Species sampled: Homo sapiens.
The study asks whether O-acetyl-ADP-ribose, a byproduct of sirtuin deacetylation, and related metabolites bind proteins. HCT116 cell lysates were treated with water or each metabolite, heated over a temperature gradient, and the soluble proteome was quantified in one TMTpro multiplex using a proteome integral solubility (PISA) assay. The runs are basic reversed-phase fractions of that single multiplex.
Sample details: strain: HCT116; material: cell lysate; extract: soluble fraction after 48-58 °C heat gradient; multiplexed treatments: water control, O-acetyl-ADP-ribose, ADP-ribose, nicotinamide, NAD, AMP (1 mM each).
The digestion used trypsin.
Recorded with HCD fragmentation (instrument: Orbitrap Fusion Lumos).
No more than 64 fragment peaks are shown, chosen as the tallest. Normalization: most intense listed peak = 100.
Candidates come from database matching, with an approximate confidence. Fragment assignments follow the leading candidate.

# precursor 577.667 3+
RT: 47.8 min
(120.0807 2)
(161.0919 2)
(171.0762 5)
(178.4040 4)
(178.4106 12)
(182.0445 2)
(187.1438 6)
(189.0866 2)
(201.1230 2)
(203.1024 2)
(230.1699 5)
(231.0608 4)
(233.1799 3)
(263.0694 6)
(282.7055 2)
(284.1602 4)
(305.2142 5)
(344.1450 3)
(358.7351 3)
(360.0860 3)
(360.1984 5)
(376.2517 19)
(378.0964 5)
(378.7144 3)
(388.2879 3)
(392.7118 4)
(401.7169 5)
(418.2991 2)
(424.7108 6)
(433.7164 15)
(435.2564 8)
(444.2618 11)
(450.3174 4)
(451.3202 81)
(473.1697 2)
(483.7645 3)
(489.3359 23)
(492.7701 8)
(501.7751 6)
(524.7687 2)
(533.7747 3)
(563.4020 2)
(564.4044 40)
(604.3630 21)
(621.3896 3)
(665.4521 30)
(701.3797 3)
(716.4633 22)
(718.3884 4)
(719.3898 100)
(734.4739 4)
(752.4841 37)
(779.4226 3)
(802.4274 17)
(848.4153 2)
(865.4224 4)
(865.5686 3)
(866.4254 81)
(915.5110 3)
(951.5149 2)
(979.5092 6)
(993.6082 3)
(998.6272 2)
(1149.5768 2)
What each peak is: y1 451.3202; y2 564.4044; y2^2 282.7055; y3 665.4521; y4 752.4841; y5 865.5686; b1 376.2517; b2 489.3359; b3 604.3630; b4 719.3898; b5 866.4254; b6 979.5092; y4-H2O 734.4739; b4-H2O 701.3797; b5-CH4SO 802.4274; b5-H2O 848.4153; b6-CH4SO 915.5110; b8-H2O 1149.5768; a6 951.5149; internal ST-CO 161.0919; internal ST-H2O 171.0762; internal ST 189.0866; internal IS 201.1230; internal DD 231.0608; internal DM[+15.9949] 263.0694; internal LDD 344.1450; internal DDM[+15.9949] 378.0964; tag ion 305.2142
Match: [+304.2071]-ALDDM[+15.9949]ISTLK[+304.2071]
Probability correct: 99%
Also possible: none found
Elemental formula: C63[13C]14H133N13[15N]4O24S | Calculated mass: 1729.9781 Da | Share of listed intensity explained: 74% | Bond coverage: 9 of 9 | Protein: T-complex protein 1 subunit gamma (CCT3, P49368) | Location: 129-138